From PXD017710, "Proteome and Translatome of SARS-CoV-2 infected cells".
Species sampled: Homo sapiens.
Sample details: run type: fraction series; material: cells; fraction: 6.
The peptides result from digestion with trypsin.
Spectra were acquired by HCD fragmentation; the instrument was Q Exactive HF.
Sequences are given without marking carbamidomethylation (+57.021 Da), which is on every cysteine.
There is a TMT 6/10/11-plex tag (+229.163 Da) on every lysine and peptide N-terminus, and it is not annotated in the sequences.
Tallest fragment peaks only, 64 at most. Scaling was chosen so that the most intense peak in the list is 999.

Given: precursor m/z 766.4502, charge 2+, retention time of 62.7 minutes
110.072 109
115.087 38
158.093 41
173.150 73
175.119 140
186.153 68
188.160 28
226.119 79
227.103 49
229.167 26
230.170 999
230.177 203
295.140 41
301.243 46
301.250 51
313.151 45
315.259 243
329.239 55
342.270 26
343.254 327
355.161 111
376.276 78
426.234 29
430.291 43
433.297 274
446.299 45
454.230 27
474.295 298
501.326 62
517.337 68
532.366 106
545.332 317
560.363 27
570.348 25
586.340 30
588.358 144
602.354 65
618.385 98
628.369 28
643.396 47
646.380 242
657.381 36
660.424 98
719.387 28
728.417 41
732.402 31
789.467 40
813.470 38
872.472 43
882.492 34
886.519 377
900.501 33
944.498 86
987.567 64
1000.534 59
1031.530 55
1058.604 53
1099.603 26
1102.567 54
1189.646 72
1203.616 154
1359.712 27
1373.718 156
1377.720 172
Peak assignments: y1 (376.276), y2 (433.297), y3 (532.366), y4 (660.424), y5 (789.467), y6 (886.519), y7 (987.567), y8 (1058.604), y9 (1189.646), b1 (343.254), b2 (474.295), b3 (545.332), b4 (646.380), b6 (872.472), b7 (1000.534), b8 (1099.603), y4-NH3 (643.396), b4-H2O (628.369), a1 (315.259), a2 (446.299), a3 (517.337), a4 (618.385), int. PE (227.103), int. PEQ (355.161), int. PEQV (454.230), tag ion (230.170)
What it could be:
1) IMATPEQVGK (confidence 0.99)
Modified residues: only the fixed ones | Molecular formula: C62[13C]8H120N14[15N]2O19S | Calculated monoisotopic mass: 1530.8845 Da | Share of listed intensity explained: 63% | Bonds covered: 9 of 9 | Protein match: X-ray repair cross-complementing protein 6 (XRCC6, P12956) | Protein positions: 452-461 | Taxon: Homo sapiens | Observed mass: 1530.886 Da
Another precursor seems to contribute: VTASPQSLCALR, 2+, precursor 766.43. Ions: y1 (175.119), b3 (501.326), b4 (588.358), y6 (719.387), b6 (813.470), b7 (900.501), y8 (944.498), y9 (1031.530), y10 (1102.567), y11 (1203.616)